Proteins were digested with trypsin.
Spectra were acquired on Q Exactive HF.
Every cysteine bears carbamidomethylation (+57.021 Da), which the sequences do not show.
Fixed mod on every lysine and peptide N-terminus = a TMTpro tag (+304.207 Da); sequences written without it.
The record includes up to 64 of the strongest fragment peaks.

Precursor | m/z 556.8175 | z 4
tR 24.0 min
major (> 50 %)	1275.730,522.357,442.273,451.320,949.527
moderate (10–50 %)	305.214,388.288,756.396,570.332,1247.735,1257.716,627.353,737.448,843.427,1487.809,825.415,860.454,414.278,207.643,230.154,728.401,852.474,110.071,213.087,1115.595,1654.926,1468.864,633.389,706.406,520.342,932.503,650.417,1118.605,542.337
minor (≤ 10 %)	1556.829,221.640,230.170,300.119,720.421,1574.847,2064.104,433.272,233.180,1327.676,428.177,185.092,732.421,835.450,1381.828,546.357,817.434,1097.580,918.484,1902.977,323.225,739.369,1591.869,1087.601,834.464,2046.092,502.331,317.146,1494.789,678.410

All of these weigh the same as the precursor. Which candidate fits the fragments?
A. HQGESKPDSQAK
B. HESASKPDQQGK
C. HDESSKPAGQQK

HQGESKPDSQAK, listed as A.

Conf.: 0.99
Annotation:
mz,ion
451.320,y1
522.357,y2
650.417,y3
737.448,y4
852.474,y5
949.527,y6
1381.828,y7
1468.864,y8
1654.926,y10
442.273,b1
221.640,b1++
570.332,b2
627.353,b3
756.396,b4
843.427,b5
1275.730,b6
1487.809,b8
1574.847,b9
633.389,y3-NH3
720.421,y4-NH3
834.464,y5-H2O
835.450,y5-NH3
932.503,y6-NH3
739.369,b4-NH3
825.415,b5-H2O
1257.716,b6-H2O
1556.829,b9-H2O
414.278,a1
542.337,a2
728.401,a4
1247.735,a6
185.092,PD-CO internal
213.087,PD internal
300.119,PDS internal
428.177,PDSQ internal
502.331,SK-H2O internal
520.342,SK internal
706.406,GESK internal
732.421,SKPD internal
110.071,immonium H
305.214,tag ion